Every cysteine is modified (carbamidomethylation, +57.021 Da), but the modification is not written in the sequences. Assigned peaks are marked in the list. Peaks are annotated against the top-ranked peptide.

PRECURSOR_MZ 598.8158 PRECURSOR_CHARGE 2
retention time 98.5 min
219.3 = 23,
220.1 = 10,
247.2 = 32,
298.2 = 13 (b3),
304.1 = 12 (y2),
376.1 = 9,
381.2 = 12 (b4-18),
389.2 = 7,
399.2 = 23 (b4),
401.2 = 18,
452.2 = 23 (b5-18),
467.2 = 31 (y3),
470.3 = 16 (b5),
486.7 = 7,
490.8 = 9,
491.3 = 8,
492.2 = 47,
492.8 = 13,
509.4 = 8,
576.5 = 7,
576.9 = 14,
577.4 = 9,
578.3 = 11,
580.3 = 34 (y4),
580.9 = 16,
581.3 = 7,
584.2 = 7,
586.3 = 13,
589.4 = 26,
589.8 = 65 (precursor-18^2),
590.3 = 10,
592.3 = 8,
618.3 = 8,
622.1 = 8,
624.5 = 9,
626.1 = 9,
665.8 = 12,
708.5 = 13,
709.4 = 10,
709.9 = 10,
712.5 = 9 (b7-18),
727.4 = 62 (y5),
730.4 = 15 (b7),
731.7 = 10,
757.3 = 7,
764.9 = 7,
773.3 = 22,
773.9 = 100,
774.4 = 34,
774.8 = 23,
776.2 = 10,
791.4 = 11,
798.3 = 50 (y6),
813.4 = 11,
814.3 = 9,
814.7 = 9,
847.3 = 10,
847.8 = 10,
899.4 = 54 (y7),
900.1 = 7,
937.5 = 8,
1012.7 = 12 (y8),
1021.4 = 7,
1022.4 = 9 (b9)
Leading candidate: SPLTAFLYER (confidence 0.99)
Mods: none; Molecular formula: C56H85N13O16; Mass error: -5.6 ppm; Bond coverage: 8 of 9; Measured neutral mass: 1195.617 Da; Order not fixed by the main ion series: S1-P2

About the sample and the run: The sample was prepared from Prymnesium parvum. Conditions of this sample: strain: 12B1; material: lyophilized cell pellet; extract: tryptic peptides (urea/SDS lysate). Digestion of the proteins employed trypsin. Instrument used: Orbitrap Fusion. Fragmentation used: CID. Low-resolution MS/MS; allow 0.5 m/z on fragment masses.